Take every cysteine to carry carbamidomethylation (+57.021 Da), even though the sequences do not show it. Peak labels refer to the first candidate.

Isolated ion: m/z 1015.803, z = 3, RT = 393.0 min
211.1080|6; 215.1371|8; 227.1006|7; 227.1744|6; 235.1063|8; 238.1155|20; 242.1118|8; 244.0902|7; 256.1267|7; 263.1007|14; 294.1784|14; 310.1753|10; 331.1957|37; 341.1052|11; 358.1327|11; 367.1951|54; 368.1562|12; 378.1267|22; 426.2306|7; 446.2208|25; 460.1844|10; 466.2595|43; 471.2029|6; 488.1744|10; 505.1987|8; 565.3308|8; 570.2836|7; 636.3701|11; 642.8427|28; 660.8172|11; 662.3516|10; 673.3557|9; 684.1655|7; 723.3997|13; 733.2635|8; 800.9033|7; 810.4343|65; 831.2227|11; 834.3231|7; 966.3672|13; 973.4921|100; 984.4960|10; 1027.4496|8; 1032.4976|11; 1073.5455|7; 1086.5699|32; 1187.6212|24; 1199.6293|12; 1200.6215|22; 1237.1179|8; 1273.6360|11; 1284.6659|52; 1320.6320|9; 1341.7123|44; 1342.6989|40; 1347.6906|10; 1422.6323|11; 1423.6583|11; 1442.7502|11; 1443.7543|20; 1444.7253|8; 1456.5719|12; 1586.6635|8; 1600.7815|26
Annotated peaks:
y2+ +YK: 310.1753
y3+ +G: 367.1951
y4+ +V: 466.2595
y5+ +V: 565.3308
y6+ +A: 636.3701
y7+ +S: 723.3997
y8+ +S: 810.4343
y9+ +Y: 973.4921
y10+ +L: 1086.5699
y11+ +T: 1187.6212
y12+ +P: 1284.6659
y12++: 642.8427
y13+ +G: 1341.7123
y14+ +T: 1442.7502
b2+ +QD: 244.0902
b3+ +N: 358.1327
b4+ +F: 505.1987
b9+: 966.3672
b13+: 1456.5719
y13-H2O++: 662.3516
b3-NH3+: 341.1052
b4-NH3+: 488.1744
b7-NH3+: 733.2635
b8-NH3+: 834.3231
int(TL): 215.1371
int(FS): 235.1063
int(TGP-H2O): 238.1155
int(TGP): 256.1267
int(DF): 263.1007
int(DFD): 378.1267
Proposed sequence: QDNFSGTTDIDFDFTGPTLYSSAVVGYK
Conf.: very strong
Molecular formula: C137H197N31O48
Calculated monoisotopic mass: 3044.3927 Da
Neutral mass: 3044.387 Da
Order taken from the database: Q1-D2, S5-D9, I10-D13, Y27-K28

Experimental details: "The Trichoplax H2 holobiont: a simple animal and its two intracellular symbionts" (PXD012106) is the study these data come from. The sample under study is from Trichoplax sp. H2. Recorded for this sample: material: whole animals. Protein cleavage by trypsin. Spectra were recorded on Q Exactive using HCD fragmentation.